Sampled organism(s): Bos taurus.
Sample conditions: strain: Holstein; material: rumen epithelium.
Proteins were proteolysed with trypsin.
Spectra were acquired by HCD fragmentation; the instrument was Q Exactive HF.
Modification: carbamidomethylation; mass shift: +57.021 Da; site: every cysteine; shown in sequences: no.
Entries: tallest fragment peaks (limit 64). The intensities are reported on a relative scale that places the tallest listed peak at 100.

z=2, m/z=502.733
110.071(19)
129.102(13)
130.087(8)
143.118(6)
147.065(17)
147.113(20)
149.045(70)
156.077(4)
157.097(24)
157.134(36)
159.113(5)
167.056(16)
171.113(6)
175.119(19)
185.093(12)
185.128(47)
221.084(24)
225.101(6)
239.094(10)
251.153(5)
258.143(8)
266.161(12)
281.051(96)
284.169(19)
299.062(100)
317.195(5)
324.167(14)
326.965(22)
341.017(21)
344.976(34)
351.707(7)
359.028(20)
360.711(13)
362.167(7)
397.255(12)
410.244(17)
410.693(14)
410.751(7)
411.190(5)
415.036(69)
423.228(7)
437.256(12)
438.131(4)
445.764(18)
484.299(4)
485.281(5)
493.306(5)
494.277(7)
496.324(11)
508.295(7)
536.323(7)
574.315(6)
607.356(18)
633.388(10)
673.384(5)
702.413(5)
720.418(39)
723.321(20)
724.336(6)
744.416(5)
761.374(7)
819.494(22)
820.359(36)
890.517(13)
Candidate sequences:
1. SPPPCAYGR: probable
Modifications: only the fixed ones
Theoretical neutral mass: 1003.4546 Da
Explained intensity: 9%
Bond coverage: 3 of 8
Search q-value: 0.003
Protein's organism: Bos taurus
Precursor neutral mass: 1003.451 Da
Fragment annotation: {"157.097": "a2", "723.321": "y6", "175.119": "y1", "410.693": "y7++", "185.093": "b2", "362.167": "y6++"}
Probably co-isolated: LAVSHVIHK/2 at m/z 502.31, with y1 147.113, b2 185.128, y3 397.255, y4 496.324, b6 607.356, y5 633.388, y6 720.418, y8 890.517